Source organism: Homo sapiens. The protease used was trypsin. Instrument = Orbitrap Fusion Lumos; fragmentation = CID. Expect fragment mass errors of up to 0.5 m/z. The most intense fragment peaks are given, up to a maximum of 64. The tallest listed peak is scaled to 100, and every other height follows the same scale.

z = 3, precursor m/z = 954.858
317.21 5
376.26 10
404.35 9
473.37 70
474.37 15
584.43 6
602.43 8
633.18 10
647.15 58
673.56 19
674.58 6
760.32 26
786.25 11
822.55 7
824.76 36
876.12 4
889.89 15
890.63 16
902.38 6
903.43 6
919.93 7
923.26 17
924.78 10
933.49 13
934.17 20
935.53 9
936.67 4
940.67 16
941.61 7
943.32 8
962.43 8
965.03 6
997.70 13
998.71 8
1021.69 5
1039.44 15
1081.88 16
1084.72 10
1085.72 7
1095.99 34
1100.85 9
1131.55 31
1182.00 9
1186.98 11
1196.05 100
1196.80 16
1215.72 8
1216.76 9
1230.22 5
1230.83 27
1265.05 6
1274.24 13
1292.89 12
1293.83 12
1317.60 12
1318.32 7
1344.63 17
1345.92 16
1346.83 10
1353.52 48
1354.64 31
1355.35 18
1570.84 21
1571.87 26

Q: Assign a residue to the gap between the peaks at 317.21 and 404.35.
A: The interval measures 87.14 and matches serine (S), residue mass 87.03.

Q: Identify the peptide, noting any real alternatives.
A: [TMT6plex]-SSPYGTLK[TMT6plex]PEEMSGPGLAEPK[TMT6plex] [99%]

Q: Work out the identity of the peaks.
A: 473.37 y2, 602.43 y3, 673.56 y4, 940.67 y7, 997.70 y8, 1084.72 y9, 1215.72 y10, 1344.63 y11, 1570.84 y13, 1182.00 y18++, 1230.22 y19++, 317.21 b1, 404.35 b2, 822.55 b6, 935.53 b7, 1292.89 b8, 647.15 b8++, 760.32 b10++, 824.76 b11++, 889.89 b12++, 933.49 b13++, 962.43 b14++, 1039.44 b16++, 1095.99 b17++, 1131.55 b18++, 1196.05 b19++, 584.43 y3-H2O, 924.78 b13-H2O++, 376.26 y1 or a2, 786.25 y13++ or y5, 474.37 y2 isotope, 674.58 y4 isotope, 936.67 b7 isotope, 941.61 y7 isotope, 998.71 y8 isotope, 1085.72 y9 isotope, 1293.83 b8 isotope